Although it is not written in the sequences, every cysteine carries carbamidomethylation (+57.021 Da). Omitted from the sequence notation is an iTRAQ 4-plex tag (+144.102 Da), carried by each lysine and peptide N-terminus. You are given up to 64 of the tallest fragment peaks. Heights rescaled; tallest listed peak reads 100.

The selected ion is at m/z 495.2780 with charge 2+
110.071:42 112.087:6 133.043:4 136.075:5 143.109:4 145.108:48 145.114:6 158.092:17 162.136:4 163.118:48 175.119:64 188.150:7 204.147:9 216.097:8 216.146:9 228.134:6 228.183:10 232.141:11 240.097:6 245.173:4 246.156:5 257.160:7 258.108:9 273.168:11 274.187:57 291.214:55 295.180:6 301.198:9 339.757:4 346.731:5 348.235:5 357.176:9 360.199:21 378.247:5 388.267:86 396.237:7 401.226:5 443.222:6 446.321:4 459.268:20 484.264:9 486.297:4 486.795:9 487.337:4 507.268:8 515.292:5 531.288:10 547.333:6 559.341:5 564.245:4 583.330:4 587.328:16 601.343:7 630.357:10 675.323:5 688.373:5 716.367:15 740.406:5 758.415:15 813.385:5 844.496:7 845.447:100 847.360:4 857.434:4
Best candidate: SQVQEVR (confident)
PTMs: only the fixed ones | Calculated mass: 988.5423 Da | Matched intensity: 37% | Bond coverage: 6 of 6 | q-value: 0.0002 | Source protein: Diablo IAP-binding mitochondrial protein (Diablo, Q9JIQ3) | Observed mass: 988.541 Da
Ions assigned:
110.071 42 ?
112.087 6 immonium R-NH3
133.043 4 ?
136.075 5 ?
143.109 4 ?
145.108 48 cleaved tag
145.114 6 ?
158.092 17 y1-NH3
162.136 4 ?
163.118 48 ?
175.119 64 y1
188.150 7 ?
204.147 9 a1
216.097 8 ?
216.146 9 ?
228.134 6 ?
228.183 10 ?
232.141 11 b1
240.097 6 ?
245.173 4 ?
246.156 5 ?
257.160 7 y2-NH3
258.108 9 ?
273.168 11 ?
274.187 57 y2
291.214 55 ?
295.180 6 ?
301.198 9 ?
339.757 4 ?
346.731 5 ?
348.235 5 ?
357.176 9 int. VQE
360.199 21 b2
378.247 5 ?
388.267 86 ?
396.237 7 ?
401.226 5 ?
443.222 6 ?
446.321 4 ?
459.268 20 b3
484.264 9 ?
486.297 4 ?
486.795 9 ?
487.337 4 ?
507.268 8 ?
515.292 5 ?
531.288 10 y4
547.333 6 ?
559.341 5 ?
564.245 4 ?
583.330 4 ?
587.328 16 b4
601.343 7 ?
630.357 10 y5
675.323 5 ?
688.373 5 a5
716.367 15 b5
740.406 5 y6-H2O
758.415 15 y6
813.385 5 ?
844.496 7 ?
845.447 100 ?
847.360 4 ?
857.434 4 ?

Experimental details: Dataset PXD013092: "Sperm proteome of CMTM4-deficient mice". The sample was taken from Mus musculus. The protein sample was treated with trypsin for digestion. Mass spectrometer: Q Exactive.